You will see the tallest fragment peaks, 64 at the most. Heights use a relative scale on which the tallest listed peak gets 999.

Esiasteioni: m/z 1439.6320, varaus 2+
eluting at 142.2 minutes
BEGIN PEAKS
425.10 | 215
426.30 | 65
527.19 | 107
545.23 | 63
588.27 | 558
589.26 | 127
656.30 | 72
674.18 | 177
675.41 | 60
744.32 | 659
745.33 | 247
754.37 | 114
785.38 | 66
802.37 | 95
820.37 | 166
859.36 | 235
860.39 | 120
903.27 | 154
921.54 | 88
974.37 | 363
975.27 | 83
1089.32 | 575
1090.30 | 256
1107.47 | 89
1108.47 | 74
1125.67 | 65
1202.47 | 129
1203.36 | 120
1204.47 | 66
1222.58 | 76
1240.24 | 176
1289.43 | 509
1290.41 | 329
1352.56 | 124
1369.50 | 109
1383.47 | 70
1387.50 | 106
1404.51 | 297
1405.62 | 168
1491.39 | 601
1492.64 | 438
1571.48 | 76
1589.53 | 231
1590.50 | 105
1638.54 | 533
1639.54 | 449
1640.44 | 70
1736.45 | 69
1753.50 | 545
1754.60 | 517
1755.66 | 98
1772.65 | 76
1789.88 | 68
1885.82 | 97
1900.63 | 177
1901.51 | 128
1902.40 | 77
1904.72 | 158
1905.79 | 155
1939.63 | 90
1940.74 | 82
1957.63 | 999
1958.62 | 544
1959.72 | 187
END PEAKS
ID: AGTDSLFQTGFDFSDSLDDDGVYSYR
Estimated confidence: 99%
Modifications: none
Elemental formula: C126H176N30O48
Matched intensity: 88%
Backbone bonds with an ion: 16 of 25
From protein: Ferrichrome outer membrane transporter/phage receptor (fhuA, P06971)
Species: Escherichia coli
Observed mass: 2877.249 Da
Residues the ladder does not order: A1-L6, F7-Q8, G21-V22, S24-R26
Explained peaks: 425.10 y3, 527.19 b6-H2O, 545.23 b6, 588.27 y4, 589.26 y4 isotope, 674.18 b7-H2O, 744.32 y6, 745.33 y6 isotope, 802.37 b8-H2O, 820.37 b8, 859.36 y7, 860.39 y7 isotope, 903.27 b9-H2O, 921.54 b9, 974.37 y8, 975.27 y8 isotope, 1089.32 y9, 1090.30 y9 isotope, 1107.47 b11-H2O, 1125.67 b11, 1202.47 y10, 1203.36 y10 isotope, 1222.58 b12-H2O, 1240.24 b12, 1289.43 y11, 1290.41 y11 isotope, 1369.50 b13-H2O, 1387.50 b13, 1404.51 y12, 1405.62 y12 isotope, 1491.39 y13, 1571.48 b15-H2O, 1589.53 b15, 1590.50 b15 isotope, 1638.54 y14, 1639.54 y14 isotope, 1736.45 y15-NH3, 1753.50 y15, 1754.60 y15 isotope, 1772.65 b17-NH3, 1789.88 b17, 1900.63 y16, 1901.51 y16 isotope, 1904.72 b18, 1905.79 b18 isotope, 1939.63 y17-H2O, 1940.74 y17-H2O isotope, 1957.63 y17, 1958.62 y17 isotope

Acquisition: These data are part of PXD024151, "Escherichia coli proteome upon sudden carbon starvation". The sample originates from Escherichia coli. The study compares the proteome of Escherichia coli in exponential growth in LB with cells that were suddenly shifted to carbon-free M9 salts for 4 hours. Each condition has two biological replicates, analysed label-free. Sample conditions: material: cells. Digestion protease: trypsin. Fragmentation: CID; instrument: LTQ Orbitrap Elite. Low-resolution MS/MS; allow 0.5 m/z on fragment masses.